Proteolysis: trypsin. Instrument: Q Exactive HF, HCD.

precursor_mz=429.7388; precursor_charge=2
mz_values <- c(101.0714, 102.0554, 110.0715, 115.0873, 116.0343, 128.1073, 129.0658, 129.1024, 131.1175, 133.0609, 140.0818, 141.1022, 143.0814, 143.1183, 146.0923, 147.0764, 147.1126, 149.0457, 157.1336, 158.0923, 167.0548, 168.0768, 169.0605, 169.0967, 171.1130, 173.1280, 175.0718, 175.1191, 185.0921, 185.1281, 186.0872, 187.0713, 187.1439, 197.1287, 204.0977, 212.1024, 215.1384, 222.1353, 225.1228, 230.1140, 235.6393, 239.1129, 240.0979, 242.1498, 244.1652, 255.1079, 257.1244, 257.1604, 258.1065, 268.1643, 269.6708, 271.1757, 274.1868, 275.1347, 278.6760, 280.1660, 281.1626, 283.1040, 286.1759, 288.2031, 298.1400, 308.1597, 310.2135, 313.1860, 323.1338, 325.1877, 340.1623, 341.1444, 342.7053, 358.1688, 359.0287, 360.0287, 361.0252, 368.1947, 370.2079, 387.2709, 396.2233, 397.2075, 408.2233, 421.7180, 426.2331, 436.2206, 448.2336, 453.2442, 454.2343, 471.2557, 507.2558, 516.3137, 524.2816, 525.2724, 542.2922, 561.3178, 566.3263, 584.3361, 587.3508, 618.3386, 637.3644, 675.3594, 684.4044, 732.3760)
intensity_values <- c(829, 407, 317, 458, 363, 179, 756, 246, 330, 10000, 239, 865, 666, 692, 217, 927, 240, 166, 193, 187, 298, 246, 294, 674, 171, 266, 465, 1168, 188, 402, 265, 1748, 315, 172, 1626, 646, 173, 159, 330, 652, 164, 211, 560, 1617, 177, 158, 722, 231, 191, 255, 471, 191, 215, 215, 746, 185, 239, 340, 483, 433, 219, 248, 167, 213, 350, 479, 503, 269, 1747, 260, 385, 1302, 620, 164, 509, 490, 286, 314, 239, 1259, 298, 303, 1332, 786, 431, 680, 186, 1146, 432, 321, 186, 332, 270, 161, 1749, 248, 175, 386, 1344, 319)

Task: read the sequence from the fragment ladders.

The precursor sits at m/z 429.7388 with charge 2+, so the neutral mass is 857.463 Da.

y ladder, read from the C-terminal end, beginning with water plus a proton (19.018):
y1 175.1191: +156.1013 = R
y2 274.1868: +99.0677 = V
y3 387.2709: +113.0841 = L/I
y4 516.3137: +129.0428 = E
y5 587.3508: +71.0371 = A
y6 684.4044: +97.0536 = P
From the last y ion to the intact peptide (MH+): 174.07 = maybe S + S

That gives [174.07]PAELVR; these steps do not settle the rest. L stands for leucine or isoleucine, which have the same mass.

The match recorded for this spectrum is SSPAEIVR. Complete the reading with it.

174.07 = SS (calculated 174.064)
Total: 857.461 Da calculated, 857.463 Da from the precursor.

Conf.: firm, 99%
Assigned peaks:
Imm-E: 102.0554
a2: 147.0764
y1-NH3: 158.0923
b2: 175.0718
y1: 175.1191
y2-NH3: 257.1604
y2: 274.1868
y6++: 342.7053
y3: 387.2709
y4: 516.3137
y5: 587.3508
y6: 684.4044